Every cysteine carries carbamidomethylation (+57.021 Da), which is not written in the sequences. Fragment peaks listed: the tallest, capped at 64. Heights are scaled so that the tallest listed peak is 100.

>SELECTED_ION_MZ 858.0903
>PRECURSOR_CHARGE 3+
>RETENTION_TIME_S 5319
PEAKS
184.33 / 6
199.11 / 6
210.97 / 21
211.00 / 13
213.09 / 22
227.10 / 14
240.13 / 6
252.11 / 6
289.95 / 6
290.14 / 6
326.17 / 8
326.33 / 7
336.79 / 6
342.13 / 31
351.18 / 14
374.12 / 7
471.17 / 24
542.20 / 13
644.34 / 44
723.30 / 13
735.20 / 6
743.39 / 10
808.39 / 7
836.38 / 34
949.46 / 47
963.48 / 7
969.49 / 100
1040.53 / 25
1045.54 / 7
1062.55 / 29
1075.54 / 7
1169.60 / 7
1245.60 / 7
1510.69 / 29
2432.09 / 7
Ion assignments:
ion	m/z
y2	290.14
y6	644.34
y7	743.39
y9	969.49
y10	1040.53
y14	1510.69
b2	252.11
b3	351.18
b7	723.30
b8	836.38
b9	949.46
b10	1062.55
b10-NH3	1045.54
a8	808.39
int PE-CO	199.11
int PD	213.09
int PE	227.10
int PDE	342.13
int DEE	374.12
int PDEE	471.17
int PDEEA	542.20
Top hit: NHVAGDELLIPDEEAPEVPVSADR
Chance of being right: 0.90
Modified residues: none
Chemical formula: C110H174N30O41
Precursor mass error: +1.5 ppm
Bonds covered: 11 of 23
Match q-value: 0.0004
Observed mass: 2571.249 Da
Stretches of unproven order: N1-H2, A4-E7, P11-E14, P16-E17, P19-A22, D23-R24

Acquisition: The sample: organism: human gut metagenome; material: feces. Digestion enzyme: trypsin. MS used: Q Exactive HF.